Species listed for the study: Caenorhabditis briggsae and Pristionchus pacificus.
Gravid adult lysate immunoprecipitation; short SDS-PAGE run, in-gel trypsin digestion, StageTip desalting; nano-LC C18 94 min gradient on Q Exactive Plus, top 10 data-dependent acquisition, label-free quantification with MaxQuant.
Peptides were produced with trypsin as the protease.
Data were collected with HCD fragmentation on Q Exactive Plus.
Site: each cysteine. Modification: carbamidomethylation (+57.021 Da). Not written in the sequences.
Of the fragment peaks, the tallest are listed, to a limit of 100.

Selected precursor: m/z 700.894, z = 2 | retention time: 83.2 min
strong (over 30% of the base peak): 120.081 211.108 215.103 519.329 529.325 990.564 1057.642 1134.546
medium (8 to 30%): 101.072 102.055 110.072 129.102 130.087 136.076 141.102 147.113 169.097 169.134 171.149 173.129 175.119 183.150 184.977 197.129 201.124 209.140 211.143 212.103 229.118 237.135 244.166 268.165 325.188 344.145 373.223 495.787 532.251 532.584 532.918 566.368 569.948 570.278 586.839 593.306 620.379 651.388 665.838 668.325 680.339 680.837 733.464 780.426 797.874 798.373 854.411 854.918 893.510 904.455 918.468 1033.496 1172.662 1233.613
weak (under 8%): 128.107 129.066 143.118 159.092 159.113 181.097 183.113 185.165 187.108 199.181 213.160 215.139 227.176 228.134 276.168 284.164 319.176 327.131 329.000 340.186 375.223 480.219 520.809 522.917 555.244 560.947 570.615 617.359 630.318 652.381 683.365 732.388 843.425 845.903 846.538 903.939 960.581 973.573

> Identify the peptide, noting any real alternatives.
[Acetyl]-SVDPNLLTPFKK
Posterior probability: 99%

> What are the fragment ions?
102.055 a1
120.081 imm F
129.102 y1-H2O
130.087 y1-NH3
147.113 y1
201.124 a2
211.108 b2-H2O
229.118 b2
325.188 int(PNL)
327.131 int(DPN)
344.145 b3
373.223 int(PFK)
519.329 y4
520.809 y9-NH3++
529.325 y9++
555.244 b5
586.839 y10++
620.379 y5
668.325 b6
733.464 y6
846.538 y7
960.581 y8
1057.642 y9
1172.662 y10

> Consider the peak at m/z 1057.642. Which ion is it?
m/z 1057.642 = y9; the last 9 residues (PNLLTPFKK), charge 1+.

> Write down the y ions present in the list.
y1, y4, y5, y6, y7, y8, y9 and y10.